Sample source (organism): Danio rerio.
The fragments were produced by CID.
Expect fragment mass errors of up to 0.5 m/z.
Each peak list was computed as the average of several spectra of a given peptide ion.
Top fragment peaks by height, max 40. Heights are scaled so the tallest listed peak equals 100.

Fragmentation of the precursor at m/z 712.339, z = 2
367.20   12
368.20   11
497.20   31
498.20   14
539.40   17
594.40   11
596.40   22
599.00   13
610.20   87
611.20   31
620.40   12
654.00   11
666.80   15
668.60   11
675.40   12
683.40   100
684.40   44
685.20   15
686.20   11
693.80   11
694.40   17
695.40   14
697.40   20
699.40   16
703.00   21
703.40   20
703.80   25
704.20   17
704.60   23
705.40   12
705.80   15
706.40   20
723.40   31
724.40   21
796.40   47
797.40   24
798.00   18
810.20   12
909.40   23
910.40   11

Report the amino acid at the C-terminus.
Lysine (K).

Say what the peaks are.
y3 367.20
b4-H2O 497.20
y5 539.40
y6 596.40
y7 683.40
y7+i 684.40
p-H2O(2+) 703.40
b6-H2O 723.40
y8 796.40
y8+i 797.40
y9 909.40
y9+i 910.40

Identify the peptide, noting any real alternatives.
EQEQIISGGDYGK
Assignment confidence: 0.99
Alternatives: none in contention

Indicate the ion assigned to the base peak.
The ion y7 accounts for m/z 683.40: the last 7 residues (SGGDYGK), charge 1+.

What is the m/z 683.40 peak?
What appears at m/z 683.40 is y7, namely the last 7 residues (SGGDYGK), charge 1+.